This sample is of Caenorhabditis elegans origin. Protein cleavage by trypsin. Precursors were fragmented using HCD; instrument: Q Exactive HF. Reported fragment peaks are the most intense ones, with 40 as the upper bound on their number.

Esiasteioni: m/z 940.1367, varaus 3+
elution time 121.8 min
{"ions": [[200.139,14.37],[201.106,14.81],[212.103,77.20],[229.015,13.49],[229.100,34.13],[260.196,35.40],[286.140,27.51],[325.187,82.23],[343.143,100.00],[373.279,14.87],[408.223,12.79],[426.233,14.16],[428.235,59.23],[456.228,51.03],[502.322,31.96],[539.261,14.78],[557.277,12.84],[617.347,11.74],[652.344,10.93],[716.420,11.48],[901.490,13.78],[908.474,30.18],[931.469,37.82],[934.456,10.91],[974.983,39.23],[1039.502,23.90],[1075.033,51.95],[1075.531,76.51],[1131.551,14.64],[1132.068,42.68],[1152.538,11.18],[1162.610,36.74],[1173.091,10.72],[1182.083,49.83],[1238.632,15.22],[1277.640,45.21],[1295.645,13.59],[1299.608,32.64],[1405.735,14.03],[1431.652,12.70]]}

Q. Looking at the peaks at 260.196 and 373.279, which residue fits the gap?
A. The distance between the peaks is 113.083, which fits the residue mass of leucine or isoleucine (L/I), 113.084.

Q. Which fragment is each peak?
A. 201.106 is a2, 212.103 is internal PN, 229.100 is b2, 260.196 is y2, 325.187 is internal PNI, 343.143 is b3, 373.279 is y3, 426.233 is internal PNIT, 428.235 is a4, 456.228 is b4, 502.322 is y4, 539.261 is b5-H2O, 557.277 is b5, 617.347 is y5, 652.344 is b6-H2O, 716.420 is y6, 901.490 is y8, 931.469 is y17^2, 934.456 is prec-NH3^3, 974.983 is y18^2, 1039.502 is y19^2, 1075.033 is y20^2, 1075.531 is y20^2 13C, 1131.551 is y21^2, 1162.610 is y10, 1173.091 is y22-H2O^2, 1182.083 is y22^2, 1238.632 is y23^2, 1277.640 is y11, 1295.645 is y24^2, 1299.608 is b13, 1405.735 is y12

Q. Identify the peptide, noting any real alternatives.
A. MPNITLAESPSGTNKN[+0.9840]NFANVDEILK (95%)

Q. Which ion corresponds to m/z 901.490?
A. m/z 901.490: y8, the last 8 residues (ANVDEILK), charge 1+.

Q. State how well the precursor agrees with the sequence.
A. Referenced to the computed m/z of 940.1358, the error is +1.0 ppm.